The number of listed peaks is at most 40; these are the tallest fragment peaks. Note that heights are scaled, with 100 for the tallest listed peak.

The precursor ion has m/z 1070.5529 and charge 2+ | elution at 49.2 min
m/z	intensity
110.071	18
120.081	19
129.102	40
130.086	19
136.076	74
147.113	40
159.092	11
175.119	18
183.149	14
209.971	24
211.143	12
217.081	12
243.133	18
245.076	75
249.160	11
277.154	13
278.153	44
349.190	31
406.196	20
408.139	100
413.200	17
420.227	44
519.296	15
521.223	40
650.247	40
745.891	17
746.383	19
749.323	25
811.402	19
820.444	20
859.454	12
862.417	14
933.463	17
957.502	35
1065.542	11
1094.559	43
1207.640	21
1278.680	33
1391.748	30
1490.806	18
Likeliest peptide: DEYLEVLALHHAVMVAAMK
Certainty: 0.99
PTMs: none; Monoisotopic mass: 2139.0857 Da; Mass error: +2.6 ppm; Matched intensity: 75%; Bonds covered: 14 of 18; Protein: Uncharacterized protein (PCOR1329_LOCUS22864, A0ABN9RUR7); Neutral mass: 2139.091 Da; Order not fixed by the main ion series: D1-E2, E5-L7, A12-V13
Identified fragments:
- 147.113: y1
- 278.153: y2
- 349.190: y3
- 420.227: y4
- 519.296: y5
- 820.444: y8
- 957.502: y9
- 1094.559: y10
- 1207.640: y11
- 1278.680: y12
- 245.076: b2
- 408.139: b3
- 521.223: b4
- 862.417: b7
- 933.463: b8
- 745.891: b13²⁺
- 811.402: b14²⁺
- 129.102: y1-H2O
- 130.086: y1-NH3
- 217.081: a2
- 243.133: int. LE
- 249.160: int. YL-CO
- 277.154: int. YL
- 406.196: int. EYL
- 110.071: immonium H
- 136.076: immonium Y

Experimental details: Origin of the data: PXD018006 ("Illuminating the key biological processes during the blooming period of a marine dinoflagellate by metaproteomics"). The sample material stems from Prorocentrum donghaiense. The proteins had been digested by trypsin. Spectra were acquired by HCD fragmentation; the instrument was Q Exactive HF.